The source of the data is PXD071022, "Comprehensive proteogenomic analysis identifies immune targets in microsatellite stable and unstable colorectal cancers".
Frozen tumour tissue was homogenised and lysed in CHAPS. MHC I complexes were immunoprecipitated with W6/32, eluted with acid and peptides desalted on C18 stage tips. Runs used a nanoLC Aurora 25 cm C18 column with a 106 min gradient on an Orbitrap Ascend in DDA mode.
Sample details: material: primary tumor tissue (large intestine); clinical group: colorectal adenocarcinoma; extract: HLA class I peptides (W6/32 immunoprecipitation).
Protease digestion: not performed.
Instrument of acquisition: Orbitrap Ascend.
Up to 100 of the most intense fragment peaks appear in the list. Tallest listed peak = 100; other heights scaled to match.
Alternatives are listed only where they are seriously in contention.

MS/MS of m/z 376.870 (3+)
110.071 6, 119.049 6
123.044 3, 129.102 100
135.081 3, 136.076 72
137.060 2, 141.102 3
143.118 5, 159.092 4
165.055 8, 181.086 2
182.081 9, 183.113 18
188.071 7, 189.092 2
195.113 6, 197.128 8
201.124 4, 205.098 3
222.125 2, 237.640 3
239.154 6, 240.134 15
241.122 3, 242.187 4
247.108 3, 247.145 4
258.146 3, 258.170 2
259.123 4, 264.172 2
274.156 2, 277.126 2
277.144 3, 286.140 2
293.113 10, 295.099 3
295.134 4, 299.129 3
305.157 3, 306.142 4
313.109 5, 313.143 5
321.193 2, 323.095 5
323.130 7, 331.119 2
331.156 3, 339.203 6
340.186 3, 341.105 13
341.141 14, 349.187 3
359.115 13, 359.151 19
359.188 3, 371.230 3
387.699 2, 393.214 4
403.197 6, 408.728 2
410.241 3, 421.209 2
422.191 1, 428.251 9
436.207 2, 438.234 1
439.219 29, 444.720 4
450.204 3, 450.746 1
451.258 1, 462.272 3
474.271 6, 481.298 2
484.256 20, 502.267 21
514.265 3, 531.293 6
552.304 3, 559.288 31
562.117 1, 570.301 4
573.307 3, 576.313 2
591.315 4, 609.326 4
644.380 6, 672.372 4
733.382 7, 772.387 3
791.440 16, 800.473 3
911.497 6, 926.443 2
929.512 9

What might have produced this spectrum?
EVKYGIKEY
P(correct): 99%

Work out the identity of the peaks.
Imm-Y 136.076; y1 182.081; a2 201.124; y2-H2O 293.113; b3-H2O 339.203; b3-NH3 340.186; internal KYG 349.187; internal IKE 371.230; y3-H2O 421.209; y3-NH3 422.191; internal GIKE 428.251; y3 439.219; y7^2+ 450.746; internal KYGI 462.272; b4-H2O 502.267; y4 552.304; b5-H2O 559.288; y5-H2O 591.315; y5 609.326; b6-H2O 672.372; y6 772.387; b7-H2O 800.473; b8-H2O 929.512

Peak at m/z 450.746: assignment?
m/z 450.746 is due to y7^2+, that is, the last 7 residues (KYGIKEY), charge 2+.

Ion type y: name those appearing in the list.
y1, y3, y4, y5, y6 and y7.

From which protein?
Glycerol-3-phosphate dehydrogenase, mitochondrial (GPD2, P43304), residues 536 to 544.